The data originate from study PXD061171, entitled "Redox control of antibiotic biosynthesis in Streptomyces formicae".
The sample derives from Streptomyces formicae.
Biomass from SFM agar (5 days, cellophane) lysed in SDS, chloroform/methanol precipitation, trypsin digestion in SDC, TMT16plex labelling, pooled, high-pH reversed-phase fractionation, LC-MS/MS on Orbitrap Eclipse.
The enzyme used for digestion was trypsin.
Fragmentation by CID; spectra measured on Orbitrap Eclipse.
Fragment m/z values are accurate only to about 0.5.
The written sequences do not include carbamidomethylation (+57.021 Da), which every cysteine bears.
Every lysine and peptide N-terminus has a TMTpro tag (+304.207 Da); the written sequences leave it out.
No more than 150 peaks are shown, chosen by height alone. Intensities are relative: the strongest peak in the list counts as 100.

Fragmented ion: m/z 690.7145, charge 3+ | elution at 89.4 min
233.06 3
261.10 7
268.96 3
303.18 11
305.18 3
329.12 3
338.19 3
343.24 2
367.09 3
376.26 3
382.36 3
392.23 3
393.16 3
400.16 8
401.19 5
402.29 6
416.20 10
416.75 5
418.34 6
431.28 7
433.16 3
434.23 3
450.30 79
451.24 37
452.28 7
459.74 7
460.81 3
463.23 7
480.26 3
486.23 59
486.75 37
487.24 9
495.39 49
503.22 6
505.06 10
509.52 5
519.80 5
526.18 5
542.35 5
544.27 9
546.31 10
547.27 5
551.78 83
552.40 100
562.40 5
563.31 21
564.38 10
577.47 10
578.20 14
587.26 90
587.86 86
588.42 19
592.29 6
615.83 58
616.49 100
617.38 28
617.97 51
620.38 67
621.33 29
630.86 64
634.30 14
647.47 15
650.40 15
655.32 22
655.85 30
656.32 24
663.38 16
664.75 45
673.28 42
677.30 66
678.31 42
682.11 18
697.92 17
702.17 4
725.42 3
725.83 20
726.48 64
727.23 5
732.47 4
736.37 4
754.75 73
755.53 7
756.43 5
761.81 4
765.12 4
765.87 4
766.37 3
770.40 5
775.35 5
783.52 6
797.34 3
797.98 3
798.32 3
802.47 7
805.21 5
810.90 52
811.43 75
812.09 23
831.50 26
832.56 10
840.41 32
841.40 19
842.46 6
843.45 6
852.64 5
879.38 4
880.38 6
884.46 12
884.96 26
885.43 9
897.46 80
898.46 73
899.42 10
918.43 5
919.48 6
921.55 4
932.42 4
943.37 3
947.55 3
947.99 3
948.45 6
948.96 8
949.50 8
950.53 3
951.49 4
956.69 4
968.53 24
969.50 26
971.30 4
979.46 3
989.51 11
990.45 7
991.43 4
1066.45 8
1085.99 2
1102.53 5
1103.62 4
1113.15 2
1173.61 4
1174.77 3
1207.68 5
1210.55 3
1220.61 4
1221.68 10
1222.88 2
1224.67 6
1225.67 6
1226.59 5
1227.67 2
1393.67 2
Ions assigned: 303.18 y2 +QR | 450.30 y3 +F | 563.31 y4 +I | 620.38 y5 +G | 677.30 y6 +G | 840.41 y7 +Y | 897.46 y8 +G | 968.53 y9 +A | 418.34 b1 +I | 546.31 b2 +Q | 732.47 b4 +EG | 831.50 b5 +V | 918.43 b6 +S | 989.51 b7 +A | 551.78 b8 2+ +L | 1173.61 b9 +A | 587.26 b9 2+ | 615.83 b10 2+ +G | 1393.67 b11 +Y | 725.83 b12 2+ +G | 754.75 b13 2+ +G | 811.43 b14 2+ +I | 884.96 b15 2+ +F | 948.96 b16 2+ +Q | 1221.68 y12-H2O | 647.47 a3 | 547.27 b2 13C | 564.38 y4 13C | 621.33 y5 13C | 832.56 b5 13C | 841.40 y7 13C | 990.45 b7 13C | 1174.77 b9 13C | 1222.88 y12-H2O 13C
Peptide call: IQEGVSALAGYGGIFQR
Reliability: very high, 99%
PTMs: only the fixed ones
Calculated mass: 2069.1230 Da
Precursor error: -0.7 ppm
Bond coverage: 15 of 16
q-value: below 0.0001